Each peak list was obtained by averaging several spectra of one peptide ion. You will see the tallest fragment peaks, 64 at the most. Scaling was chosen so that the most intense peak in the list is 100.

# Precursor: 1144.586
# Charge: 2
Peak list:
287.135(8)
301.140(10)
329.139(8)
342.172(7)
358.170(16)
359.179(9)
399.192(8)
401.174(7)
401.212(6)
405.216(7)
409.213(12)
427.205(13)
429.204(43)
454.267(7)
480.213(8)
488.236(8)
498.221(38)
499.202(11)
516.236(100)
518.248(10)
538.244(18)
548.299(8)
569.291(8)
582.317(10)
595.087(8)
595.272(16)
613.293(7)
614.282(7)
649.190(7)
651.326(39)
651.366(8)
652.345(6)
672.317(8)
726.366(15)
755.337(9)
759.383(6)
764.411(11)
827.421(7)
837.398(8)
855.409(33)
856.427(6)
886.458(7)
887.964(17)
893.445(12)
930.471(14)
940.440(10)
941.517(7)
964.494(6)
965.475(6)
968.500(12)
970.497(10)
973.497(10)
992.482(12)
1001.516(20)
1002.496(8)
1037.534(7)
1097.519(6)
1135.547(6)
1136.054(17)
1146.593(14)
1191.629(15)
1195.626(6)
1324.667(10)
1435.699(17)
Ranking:
* SQAAASPLEIENLAEIIEDFK - near certain
PTMs: none
Theoretical neutral mass: 2287.1584 Da
Share of listed intensity explained: 65%
Bond coverage: 15 of 20
Order not fixed by the main ion series: S1-A3, N12-L13, D19-K21
Interpreted peaks:
287.135  b3
342.172  int(QAAA)
358.170  b4
401.212  a5
409.213  y3
429.204  b5
488.236  a6
498.221  b6-H2O
499.202  b6-NH3
516.236  b6
538.244  y4
595.272  b7-H2O
613.293  b7
651.326  y5
726.366  b8
764.411  y6
827.421  a9
837.398  b9-H2O
855.409  b9
856.427  b9 M+1
893.445  y7
930.471  y16^2+
964.494  y8
968.500  b10
992.482  y18-H2O^2+
1001.516  y18^2+
1097.519  b11
1135.547  p-H2O^2+
1136.054  p-NH3^2+
1191.629  y10
1324.667  b13

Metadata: The biological material was derived from Zea mays. Dissociation method: CID.